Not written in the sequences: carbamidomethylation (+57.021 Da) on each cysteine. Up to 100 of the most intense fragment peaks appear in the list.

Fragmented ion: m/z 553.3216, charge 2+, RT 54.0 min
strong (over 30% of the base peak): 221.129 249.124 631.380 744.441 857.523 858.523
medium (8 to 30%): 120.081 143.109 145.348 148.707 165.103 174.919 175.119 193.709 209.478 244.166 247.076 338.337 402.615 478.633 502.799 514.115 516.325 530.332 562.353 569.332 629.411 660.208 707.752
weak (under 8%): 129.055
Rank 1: TFLDLVNKR
Estimated confidence: very high, 99%
Alternatives: none found
Modified residues: none | Elemental formula: C50H84N14O14 | Mass error: -0.4 ppm | Matched intensity: 50% | Backbone bonds with an ion: 6 of 8 | Source protein: carbamoyl-phosphate synthase (ammonia) (PBANKA_1406700, A0A509ARA6) | Species: Plasmodium berghei | Neutral mass: 1104.629 Da | Order not shown by the fragments: V6-K8
Matched peaks: imm(F) = 120.081, y1 = 175.119, a2 = 221.129, b2 = 249.124, y8++ = 502.799, y4 = 516.325, y5 = 629.411, y6 = 744.441, y7 = 857.523

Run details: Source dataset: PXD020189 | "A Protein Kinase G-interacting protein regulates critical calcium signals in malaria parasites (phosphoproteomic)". Taxon: Plasmodium berghei ANKA. Sample details: strain: ANKA. Protease: trypsin. The measurements were made on Orbitrap Fusion Lumos.